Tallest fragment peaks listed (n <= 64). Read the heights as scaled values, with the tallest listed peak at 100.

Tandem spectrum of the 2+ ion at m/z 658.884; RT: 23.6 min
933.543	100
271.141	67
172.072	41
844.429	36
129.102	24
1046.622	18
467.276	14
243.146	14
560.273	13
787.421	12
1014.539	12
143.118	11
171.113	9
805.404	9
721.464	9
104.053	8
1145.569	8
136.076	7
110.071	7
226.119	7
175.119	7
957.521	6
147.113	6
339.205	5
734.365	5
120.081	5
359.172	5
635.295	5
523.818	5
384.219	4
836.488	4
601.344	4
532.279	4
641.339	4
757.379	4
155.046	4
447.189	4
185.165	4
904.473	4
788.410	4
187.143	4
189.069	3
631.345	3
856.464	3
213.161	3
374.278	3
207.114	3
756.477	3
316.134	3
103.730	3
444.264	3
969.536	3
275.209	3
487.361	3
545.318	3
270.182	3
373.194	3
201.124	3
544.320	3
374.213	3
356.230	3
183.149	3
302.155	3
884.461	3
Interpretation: GNVLPDAYLVKK - 99%
Mods: none | Formula: C61H101N15O17 | Monoisotopic mass: 1315.7500 Da | Explained intensity: 59% | Cleavages seen: 9 of 11 | From protein: GTP1/OBG family:ATP/GTP-binding site motif A (P-loop):TGS domain (MMP1122, Q6LY69) | Protein positions: 332-343 | Taxon: Methanococcus maripaludis | Observed mass: 1315.753 Da | Residues the ladder does not order: G1-N2, A7-Y8
Marked peaks:
  129.10 y1-H2O
  136.08 imm. Y
  147.11 y1
  155.05 b2-NH3
  172.07 b2
  185.17 internal-VL-CO
  213.16 internal-VL
  243.15 a3
  271.14 b3
  275.21 y2
  374.28 y3
  447.19 internal-PDAY
  467.28 y8 2+
  487.36 y4
  523.82 y9 2+
  560.27 internal-PDAYL
  721.46 y6
  836.49 y7
  933.54 y8
  1046.62 y9
Probably co-isolated: AVMGLGEGGGLAQR, 2+, precursor 658.34. Ions: b2 171.11, y1 175.12, b3 302.16, y3 374.21, y5 544.32, y6 601.34, y9 844.43, y11 1014.54, y12 1145.57

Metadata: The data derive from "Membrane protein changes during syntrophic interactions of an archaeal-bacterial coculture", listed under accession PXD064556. The study covers Nitratidesulfovibrio vulgaris str. Hildenborough and Methanococcus maripaludis S2. Sample details: treatment: monoculture; material: whole cells; medium: CCMA medium, anaerobic, 37 °C; time: stationary phase. Proteins were subjected to digestion with trypsin. The measurements used Orbitrap Exploris 480 as the mass spectrometer and HCD for fragmentation.